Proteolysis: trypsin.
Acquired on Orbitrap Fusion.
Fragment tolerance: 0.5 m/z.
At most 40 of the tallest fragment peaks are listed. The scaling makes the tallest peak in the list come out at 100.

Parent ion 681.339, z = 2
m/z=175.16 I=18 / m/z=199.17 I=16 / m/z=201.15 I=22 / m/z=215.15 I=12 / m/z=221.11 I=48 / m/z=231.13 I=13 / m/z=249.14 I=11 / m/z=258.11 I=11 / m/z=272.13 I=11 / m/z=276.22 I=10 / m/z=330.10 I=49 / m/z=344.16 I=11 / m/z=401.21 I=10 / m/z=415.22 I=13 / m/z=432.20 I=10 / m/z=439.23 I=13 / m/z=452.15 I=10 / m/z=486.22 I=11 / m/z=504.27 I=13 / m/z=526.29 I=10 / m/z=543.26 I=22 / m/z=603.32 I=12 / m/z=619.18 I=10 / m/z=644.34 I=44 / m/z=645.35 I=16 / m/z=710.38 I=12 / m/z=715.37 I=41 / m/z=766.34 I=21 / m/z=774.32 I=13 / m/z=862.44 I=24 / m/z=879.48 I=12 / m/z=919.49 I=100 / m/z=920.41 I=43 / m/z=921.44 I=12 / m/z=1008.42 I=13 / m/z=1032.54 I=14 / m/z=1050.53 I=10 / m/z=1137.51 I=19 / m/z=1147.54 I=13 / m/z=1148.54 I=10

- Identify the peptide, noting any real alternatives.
  VDDIGFATGPVDR
Estimated confidence: very high

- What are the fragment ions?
  175.16  y1
486.22  y4
543.26  y5
644.34  y6
715.37  y7
862.44  y8
432.20  y8++
919.49  y9
1032.54  y10
1147.54  y11
215.15  b2
330.10  b3
272.13  y2-H2O
526.29  y5-NH3
415.22  a4
645.35  y6 isotope
920.41  y9 isotope
1148.54  y11 isotope